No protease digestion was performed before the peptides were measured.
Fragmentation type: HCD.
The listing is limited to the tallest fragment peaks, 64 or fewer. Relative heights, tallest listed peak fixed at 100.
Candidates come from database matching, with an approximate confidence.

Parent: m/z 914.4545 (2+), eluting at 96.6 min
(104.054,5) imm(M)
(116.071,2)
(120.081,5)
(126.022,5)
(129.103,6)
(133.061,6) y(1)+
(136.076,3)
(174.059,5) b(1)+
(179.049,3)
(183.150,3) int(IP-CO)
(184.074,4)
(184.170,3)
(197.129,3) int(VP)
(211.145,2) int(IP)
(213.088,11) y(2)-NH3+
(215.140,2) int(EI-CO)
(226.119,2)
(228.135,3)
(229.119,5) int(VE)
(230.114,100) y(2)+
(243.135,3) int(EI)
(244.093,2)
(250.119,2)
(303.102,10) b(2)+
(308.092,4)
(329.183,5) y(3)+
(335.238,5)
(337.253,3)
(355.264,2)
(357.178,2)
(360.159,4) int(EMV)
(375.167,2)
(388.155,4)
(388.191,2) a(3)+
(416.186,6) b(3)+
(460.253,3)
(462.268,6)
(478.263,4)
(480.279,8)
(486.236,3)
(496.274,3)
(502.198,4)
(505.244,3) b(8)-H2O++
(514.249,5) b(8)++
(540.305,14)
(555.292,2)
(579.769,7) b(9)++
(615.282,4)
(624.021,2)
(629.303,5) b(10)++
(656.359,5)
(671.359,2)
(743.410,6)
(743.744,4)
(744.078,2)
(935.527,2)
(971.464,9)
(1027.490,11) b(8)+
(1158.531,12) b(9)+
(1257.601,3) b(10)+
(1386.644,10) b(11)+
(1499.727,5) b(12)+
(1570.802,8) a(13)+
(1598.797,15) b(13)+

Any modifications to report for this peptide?
Yes (acetylation on the N-terminus).

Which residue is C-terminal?
N, asparagine.

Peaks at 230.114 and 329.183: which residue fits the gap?
The spacing of 99.069 matches valine (V), whose residue mass is 99.068.

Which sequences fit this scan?
* (ac)-MEIPRQTEMVELVPN	near certain, 99%

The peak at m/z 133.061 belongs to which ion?
m/z 133.061, ion y(1)+, the last residue (N), charge 1+.

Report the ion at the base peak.
Peak m/z 230.114 -> y(2)+: the last 2 residues (PN), charge 1+.

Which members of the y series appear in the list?
y1, y2 and y3.